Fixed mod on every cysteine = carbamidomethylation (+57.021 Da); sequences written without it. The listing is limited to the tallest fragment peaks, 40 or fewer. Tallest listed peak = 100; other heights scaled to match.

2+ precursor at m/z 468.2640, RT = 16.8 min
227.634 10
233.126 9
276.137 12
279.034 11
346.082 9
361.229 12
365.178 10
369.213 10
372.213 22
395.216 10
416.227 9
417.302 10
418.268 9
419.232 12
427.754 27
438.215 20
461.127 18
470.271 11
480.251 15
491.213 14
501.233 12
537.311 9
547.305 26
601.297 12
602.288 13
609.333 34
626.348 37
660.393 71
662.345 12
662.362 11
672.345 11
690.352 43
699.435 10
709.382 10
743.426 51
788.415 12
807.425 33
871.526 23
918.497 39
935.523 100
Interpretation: KM[Oxidation]IETAVK
Estimated confidence: almost certain, 99%
Mods: oxidation on M2; Formula: C40H74N10O13S; Error: -2.5 ppm; From protein: 2-dehydro-3-deoxygluconokinase (CCNA_01563, A0A0H3C7R2); Organism: Caulobacter vibrioides; Order not shown by the fragments: T5-A6
Peak labels:
mz,ion
935.523,p
660.393,y6
743.426,y7-64
690.352,b6
626.348,b6-64
807.425,y7
547.305,y5
602.288,b5-17
276.137,b2
601.297,b5-18
501.233,b4-17
361.229,a3
672.345,b6-18
395.216,b7^2+
418.268,y4

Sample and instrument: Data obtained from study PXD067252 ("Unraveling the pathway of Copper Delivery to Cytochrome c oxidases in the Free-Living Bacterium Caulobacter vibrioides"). In terms of species, the sample is from Caulobacter vibrioides NA1000. Peptides were generated by digestion with trypsin. Recorded on timsTOF Pro.